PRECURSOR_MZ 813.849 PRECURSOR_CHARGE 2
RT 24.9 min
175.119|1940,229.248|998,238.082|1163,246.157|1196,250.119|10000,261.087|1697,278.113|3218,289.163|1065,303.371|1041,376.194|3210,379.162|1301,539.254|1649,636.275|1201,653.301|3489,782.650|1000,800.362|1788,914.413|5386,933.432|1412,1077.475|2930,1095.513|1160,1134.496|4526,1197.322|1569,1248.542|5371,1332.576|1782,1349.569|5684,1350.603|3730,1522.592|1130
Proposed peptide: NYTNGYNFNYSNR - very high
Modifications: none | Formula: C71H95N21O24 | Theoretical neutral mass: 1625.6859 Da | Matched intensity: 72% | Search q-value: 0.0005
Peak annotations: [(175.119, "y1+ +R"), (289.163, "y2+ +N"), (376.194, "y3+ +S"), (539.254, "y4+ +Y"), (653.301, "y5+ +N"), (800.362, "y6+ +F"), (914.413, "y7+ +N"), (1077.475, "y8+ +Y"), (1134.496, "y9+ +G"), (1248.542, "y10+ +N"), (278.113, "b2+ +NY"), (379.162, "b3+ +T"), (636.275, "y5-NH3+"), (1332.576, "y11-NH3+"), (261.087, "b2-NH3+"), (250.119, "a2+")]

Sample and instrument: Recorded for this sample: organism: Plasmodium falciparum. The proteins had been digested by trypsin. Fragment ions were generated by HCD.